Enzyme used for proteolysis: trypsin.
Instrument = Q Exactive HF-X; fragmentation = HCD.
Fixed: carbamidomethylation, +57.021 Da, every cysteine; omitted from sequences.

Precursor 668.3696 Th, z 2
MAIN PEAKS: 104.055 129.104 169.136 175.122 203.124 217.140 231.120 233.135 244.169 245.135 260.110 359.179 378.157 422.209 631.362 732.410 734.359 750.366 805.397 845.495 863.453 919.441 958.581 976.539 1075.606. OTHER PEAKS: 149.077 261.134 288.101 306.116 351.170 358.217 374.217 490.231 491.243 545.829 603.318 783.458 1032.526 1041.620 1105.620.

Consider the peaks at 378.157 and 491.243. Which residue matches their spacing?
The gap is 113.086, which matches leucine or isoleucine (L/I), residue mass 113.084.

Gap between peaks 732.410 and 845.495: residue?
Observed difference: 113.085. Matching residue: leucine or isoleucine (L/I). Residue mass: 113.084.

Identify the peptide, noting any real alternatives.
MVM[Oxidation]LLTNAASIR (prob. 99%)

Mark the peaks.
Imm-M	104.055
y1	175.122
a2	203.124
b2	231.120
y3-NH3	358.217
internal M[Oxidation]LL	374.217
b3	378.157
b4	491.243
y6	631.362
y7	732.410
y8	845.495
y9	958.581
y10-CH4SO	1041.620
y10	1105.620
Apparently also in the isolation window: SSMINAMLGEER, charge 2, m/z 669.32; its peaks: b3 306.116, y4 490.231, y5 603.318, y6 734.359, y7 805.397, y8 919.441, y9 1032.526